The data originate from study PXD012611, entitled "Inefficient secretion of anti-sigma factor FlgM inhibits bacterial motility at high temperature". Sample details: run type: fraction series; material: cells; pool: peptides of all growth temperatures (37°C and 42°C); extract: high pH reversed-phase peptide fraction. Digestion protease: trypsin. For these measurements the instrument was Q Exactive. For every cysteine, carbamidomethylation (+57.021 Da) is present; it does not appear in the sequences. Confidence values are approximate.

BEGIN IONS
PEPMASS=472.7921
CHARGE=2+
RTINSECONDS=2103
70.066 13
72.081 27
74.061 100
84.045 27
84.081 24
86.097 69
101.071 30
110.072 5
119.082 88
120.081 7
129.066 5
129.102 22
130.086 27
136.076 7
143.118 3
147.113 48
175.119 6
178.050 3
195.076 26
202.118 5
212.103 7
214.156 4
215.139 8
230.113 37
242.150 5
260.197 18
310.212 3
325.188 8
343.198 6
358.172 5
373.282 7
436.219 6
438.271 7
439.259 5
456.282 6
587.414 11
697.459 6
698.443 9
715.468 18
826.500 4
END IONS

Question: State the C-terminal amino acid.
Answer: Lysine, K.

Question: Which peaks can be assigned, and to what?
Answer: y1 147.113 | y2 260.197 | y3 373.282 | y5 587.414 | y6 715.468 | b2 230.113 | b3 358.172 | y1-H2O 129.102 | y1-NH3 130.086 | y6-H2O 697.459 | y6-NH3 698.443 | y7-NH3 826.500 | b2-H2O 212.103 | a1 74.061 | a2 202.118 | QI-CO internal 214.156 | IT internal 215.139 | QI internal 242.150 | QIT-H2O internal 325.188 | QIT internal 343.198 | QITL internal 456.282 | Q-NH3 immonium 84.045 | K-NH3 immonium 84.081 | L/I immonium 86.097 | Q immonium 101.071

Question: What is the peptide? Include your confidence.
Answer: TQQITLIK
How sure: firm
Lower-ranked matches: -

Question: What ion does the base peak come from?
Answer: Identity of m/z 74.061: a1 - the first residue (T), charge 1+, minus CO.

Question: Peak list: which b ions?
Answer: b2 and b3.

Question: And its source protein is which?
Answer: GDP-mannose pyrophosphatase (nudK, Q8XBE7), residues 2 to 9.